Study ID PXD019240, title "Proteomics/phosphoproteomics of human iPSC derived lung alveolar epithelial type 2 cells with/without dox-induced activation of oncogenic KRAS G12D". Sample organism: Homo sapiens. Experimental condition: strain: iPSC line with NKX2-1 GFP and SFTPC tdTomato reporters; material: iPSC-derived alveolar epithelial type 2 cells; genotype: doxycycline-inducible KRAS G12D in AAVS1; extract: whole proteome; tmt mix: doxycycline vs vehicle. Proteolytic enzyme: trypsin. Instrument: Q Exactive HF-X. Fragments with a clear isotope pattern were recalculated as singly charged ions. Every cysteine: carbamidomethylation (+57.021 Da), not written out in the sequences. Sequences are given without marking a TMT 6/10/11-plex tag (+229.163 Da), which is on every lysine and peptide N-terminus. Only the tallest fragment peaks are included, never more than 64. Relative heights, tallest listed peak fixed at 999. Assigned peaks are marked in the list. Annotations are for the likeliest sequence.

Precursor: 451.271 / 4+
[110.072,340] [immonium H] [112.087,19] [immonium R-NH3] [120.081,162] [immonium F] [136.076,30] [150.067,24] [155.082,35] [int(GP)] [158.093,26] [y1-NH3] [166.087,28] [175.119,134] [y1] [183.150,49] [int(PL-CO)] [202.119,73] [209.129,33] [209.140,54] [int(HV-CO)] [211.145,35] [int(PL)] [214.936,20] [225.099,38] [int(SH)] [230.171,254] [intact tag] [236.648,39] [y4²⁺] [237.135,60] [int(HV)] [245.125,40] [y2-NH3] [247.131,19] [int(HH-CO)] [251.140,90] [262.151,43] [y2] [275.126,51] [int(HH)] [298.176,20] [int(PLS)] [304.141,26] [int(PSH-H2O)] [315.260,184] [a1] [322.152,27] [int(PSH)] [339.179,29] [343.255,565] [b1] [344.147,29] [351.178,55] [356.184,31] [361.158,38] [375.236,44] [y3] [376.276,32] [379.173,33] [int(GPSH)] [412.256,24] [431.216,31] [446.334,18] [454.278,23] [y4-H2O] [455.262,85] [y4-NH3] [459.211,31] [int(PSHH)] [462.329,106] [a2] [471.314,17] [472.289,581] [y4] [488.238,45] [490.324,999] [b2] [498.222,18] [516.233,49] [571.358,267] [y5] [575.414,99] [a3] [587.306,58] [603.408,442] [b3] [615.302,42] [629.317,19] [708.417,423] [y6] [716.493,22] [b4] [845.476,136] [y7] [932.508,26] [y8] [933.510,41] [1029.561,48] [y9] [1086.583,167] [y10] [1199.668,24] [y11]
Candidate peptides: {"IFILGPSHHVPLSR": 0.99}
Modifications: only the fixed ones
Chemical formula: C82[13C]4H137N22[15N]O19
Calculated mass: 1801.0566 Da
Explained intensity: 87%
From protein: Protein MEMO1 (MEMO1, Q9Y316)
Protein positions: 74-87
Order not fixed by the main ion series: none